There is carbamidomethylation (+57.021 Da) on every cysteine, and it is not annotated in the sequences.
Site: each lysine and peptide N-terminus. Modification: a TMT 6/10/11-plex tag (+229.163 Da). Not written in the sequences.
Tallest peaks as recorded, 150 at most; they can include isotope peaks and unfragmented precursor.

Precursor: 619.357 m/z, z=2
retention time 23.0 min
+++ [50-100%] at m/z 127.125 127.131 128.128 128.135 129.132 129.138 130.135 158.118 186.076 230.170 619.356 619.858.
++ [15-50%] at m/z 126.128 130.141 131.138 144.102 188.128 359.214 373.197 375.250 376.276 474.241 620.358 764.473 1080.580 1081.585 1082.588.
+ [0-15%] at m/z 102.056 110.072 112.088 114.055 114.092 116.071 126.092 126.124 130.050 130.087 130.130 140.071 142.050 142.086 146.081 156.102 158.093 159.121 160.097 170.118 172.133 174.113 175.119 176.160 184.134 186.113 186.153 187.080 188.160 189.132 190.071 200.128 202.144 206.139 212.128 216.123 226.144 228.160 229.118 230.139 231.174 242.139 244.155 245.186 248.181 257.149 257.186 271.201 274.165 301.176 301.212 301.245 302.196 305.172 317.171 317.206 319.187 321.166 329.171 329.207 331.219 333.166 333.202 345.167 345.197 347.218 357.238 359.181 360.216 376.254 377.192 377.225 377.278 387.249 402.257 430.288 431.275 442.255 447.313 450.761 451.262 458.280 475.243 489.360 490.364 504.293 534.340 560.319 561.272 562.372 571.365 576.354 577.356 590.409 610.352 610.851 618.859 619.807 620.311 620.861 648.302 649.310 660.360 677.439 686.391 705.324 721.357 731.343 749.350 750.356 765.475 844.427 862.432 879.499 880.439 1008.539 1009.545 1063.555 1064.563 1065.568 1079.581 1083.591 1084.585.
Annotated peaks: y1 +K 376.276, y2 +L 489.360, y3 +T 590.409, y4 +S 677.439, y5 +S 764.473, y6 +D 879.499, b1 +E 359.214, b2 +D 474.241, b3 +S 561.272, b4 +S 648.302, b5 +T 749.350, b6 +L 862.432, b5-H2O 731.343, b6-H2O 844.427, a1 331.219, a4 620.311, a5 721.357, precursor-H2O(2+) 610.352, precursor(2+) 619.356, Imm-E 102.056, tag ion 230.170, tag reporter 126.124, tag reporter 126.128, tag reporter 127.125, tag reporter 127.131, tag reporter 128.128, tag reporter 128.135, tag reporter 129.132, tag reporter 129.138, tag reporter 130.130, tag reporter 130.135, tag reporter 130.141, tag reporter 131.138, tag ion isotope 231.174, b1 isotope 360.216, y1 isotope 377.278, b2 isotope 475.243, y2 isotope 490.364, precursor-H2O(2+) isotope 610.851, precursor(2+) isotope 619.858, precursor(2+) 2nd isotope 620.358, precursor(2+) 3rd isotope 620.861, b4 isotope 649.310, b5 isotope 750.356, y5 isotope 765.475
Rank 1: EDSSTLK (very strong, 99%)
Molecular formula: C47[13C]8H94N10[15N]2O19
Bonds covered: 6 of 6
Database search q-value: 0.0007
Order taken from the database: none

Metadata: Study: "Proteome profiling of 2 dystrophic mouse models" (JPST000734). The specimen is from Mus musculus. Experimental condition: strain: C57BL/6 background; material: tibialis anterior muscle; health: mixed: healthy and Duchenne muscular dystrophy models; time: 80 weeks of age; multiplexed genotypes: wild type, mdx, mdx52 (3 mice each); fraction: IEF fraction 31. Digestion was done with trypsin. Fragmentation by HCD; spectra measured on Q Exactive.